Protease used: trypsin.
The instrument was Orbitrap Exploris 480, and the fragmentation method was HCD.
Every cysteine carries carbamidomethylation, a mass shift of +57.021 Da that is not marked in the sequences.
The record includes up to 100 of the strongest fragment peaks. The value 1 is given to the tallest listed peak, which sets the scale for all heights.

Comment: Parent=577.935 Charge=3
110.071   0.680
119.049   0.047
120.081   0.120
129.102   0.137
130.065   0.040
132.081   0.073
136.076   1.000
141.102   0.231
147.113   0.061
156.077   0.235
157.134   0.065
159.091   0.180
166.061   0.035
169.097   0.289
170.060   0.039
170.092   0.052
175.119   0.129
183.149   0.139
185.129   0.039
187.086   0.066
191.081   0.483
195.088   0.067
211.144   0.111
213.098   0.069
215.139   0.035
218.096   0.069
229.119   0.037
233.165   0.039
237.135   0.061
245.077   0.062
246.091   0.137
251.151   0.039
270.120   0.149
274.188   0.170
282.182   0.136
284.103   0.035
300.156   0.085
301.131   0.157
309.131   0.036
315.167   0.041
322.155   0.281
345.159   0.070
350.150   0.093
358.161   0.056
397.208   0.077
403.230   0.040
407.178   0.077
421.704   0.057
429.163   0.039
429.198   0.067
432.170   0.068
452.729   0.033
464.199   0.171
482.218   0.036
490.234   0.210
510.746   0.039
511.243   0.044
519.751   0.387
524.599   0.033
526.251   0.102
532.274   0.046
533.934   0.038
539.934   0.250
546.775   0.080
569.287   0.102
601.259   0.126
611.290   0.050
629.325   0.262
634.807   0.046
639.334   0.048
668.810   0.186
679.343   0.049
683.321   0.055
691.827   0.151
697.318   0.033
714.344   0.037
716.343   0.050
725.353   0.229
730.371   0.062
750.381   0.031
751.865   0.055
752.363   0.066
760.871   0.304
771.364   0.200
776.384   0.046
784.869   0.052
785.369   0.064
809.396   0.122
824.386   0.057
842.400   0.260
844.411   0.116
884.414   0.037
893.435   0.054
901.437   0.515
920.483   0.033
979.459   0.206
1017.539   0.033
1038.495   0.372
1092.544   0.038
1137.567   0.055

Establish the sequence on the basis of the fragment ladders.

Precursor at m/z 577.935 and 3+, hence neutral mass 1730.783 Da.

y ladder from the C-terminus, baseline water + proton = 19.018:
y1 175.119: +156.101 = R
y2 274.188: +99.069 = V
y3 403.230: +129.042 = E
y4 532.274: +129.044 = E
y5 629.325: +97.051 = P
y6 730.371: +101.046 = T
y7 844.411: +114.040 = N
y8 901.437: +57.026 = G
y9 1038.495: +137.058 = H
y10 1137.567: +99.072 = V
Taking the last y ion from MH+ leaves 594.22 = unidentified residues

So far the sequence reads {594.22}VHGNTPEEVR, with masses in place of the unread parts.

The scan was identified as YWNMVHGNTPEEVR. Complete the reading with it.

The gap of 594.22 is YWNM, calculated 594.226.
Peptide mass: 1730.783 Da (calculated).

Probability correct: 99%
Matched peaks: 175.119 (y1), 274.188 (y2), 403.230 (y3), 532.274 (y4), 629.325 (y5), 315.167 (y5^2), 730.371 (y6), 844.411 (y7), 901.437 (y8), 1038.495 (y9), 519.751 (y9^2), 1137.567 (y10), 569.287 (y10^2), 634.807 (y11^2), 691.827 (y12^2), 784.869 (y13^2), 350.150 (b2), 884.414 (y8-NH3), 510.746 (y9-H2O^2), 511.243 (y9-NH3^2), 683.321 (y12-NH3^2), 407.178 (b6-H2O^2), 322.155 (a2), 195.088 (HG internal), 218.096 (NM-CO internal), 229.119 (EV internal), 237.135 (VH internal), 246.091 (NM internal), 301.131 (WN internal), 309.131 (HGN internal), 345.159 (NMV internal), 358.161 (EEV internal), 432.170 (WNM internal), 482.218 (NMVH internal), 110.071 (immonium H), 136.076 (immonium Y), 159.091 (immonium W), 785.369 (y13^2+i)
Likely also present: LPALDEIHAGLHGHGGH (3+, m/z 577.63): 156.077 (y1), 211.144 (b2), 213.098 (y2), 270.120 (y3), 282.182 (b3), 464.199 (y5), 601.259 (y6), 639.334 (b6), 714.344 (y7), 771.364 (y8), 842.400 (y9), 979.459 (y10), 1017.539 (b10), 1092.544 (y11)